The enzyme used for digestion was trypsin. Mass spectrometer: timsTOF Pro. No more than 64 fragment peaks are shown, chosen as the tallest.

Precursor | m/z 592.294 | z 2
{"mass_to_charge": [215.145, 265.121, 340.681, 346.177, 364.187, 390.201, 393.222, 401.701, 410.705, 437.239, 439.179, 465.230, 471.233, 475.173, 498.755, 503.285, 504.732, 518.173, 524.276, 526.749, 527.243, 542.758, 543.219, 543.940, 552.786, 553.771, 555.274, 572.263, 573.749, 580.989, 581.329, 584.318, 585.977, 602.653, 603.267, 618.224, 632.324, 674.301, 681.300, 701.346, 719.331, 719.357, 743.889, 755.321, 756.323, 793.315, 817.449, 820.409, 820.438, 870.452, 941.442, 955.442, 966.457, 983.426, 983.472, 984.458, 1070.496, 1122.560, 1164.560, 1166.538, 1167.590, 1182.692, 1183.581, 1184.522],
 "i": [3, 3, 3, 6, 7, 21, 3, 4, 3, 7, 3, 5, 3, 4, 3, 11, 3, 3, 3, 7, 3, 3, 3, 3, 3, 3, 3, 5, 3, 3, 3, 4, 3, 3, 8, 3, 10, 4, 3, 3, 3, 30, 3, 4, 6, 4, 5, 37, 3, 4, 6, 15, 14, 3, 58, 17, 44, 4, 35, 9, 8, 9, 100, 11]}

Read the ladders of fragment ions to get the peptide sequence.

The neutral mass calculated from the precursor m/z 592.294 and charge 2+ is 1182.573 Da.

For the y series, read from the C-terminus and start from water plus a proton (19.018):
y 390.201: +371.183 = residues not identified by this step
y 503.285: +113.084 = L/I
y 632.324: +129.039 = E
y 719.357: +87.033 = S
y 820.409: +101.052 = T
y 983.472: +163.063 = Y
y 1070.496: +87.024 = S
The gap from the last y ion to the whole peptide (MH+) is 113.08, which corresponds to L/I

b series, N-terminal end first, starting from the mass of a proton (1.007):
b 364.187: +363.180 = residues not identified by this step
b 465.230: +101.043 = T
b 681.300: +216.070 = a gap that may be D + T, or E + S (this step gives no order)

What the steps support is LSYTSEL<371.183>; they leave the rest open. Mass does not tell L from I, so L stands for either.

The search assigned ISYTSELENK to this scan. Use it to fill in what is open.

ENK accounts for the 371.183 gap (calc. 371.180).
Its calculated mass is 1182.577 Da, and the precursor gives 1182.573.

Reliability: very high
Marked peaks:
m/z 1183.581: parent
m/z 983.472: y8
m/z 1070.496: y9
m/z 820.409: y7
m/z 719.357: y6
m/z 390.201: y3
m/z 966.457: y8-NH3
m/z 503.285: y4
m/z 632.324: y5
m/z 437.239: a4
m/z 364.187: b3
m/z 526.749: y9-H2O^2+
m/z 346.177: b3-H2O
m/z 465.230: b4
m/z 401.701: y7-H2O^2+
m/z 527.243: y9-NH3^2+
m/z 701.346: y6-H2O
m/z 410.705: y7^2+
m/z 681.300: b6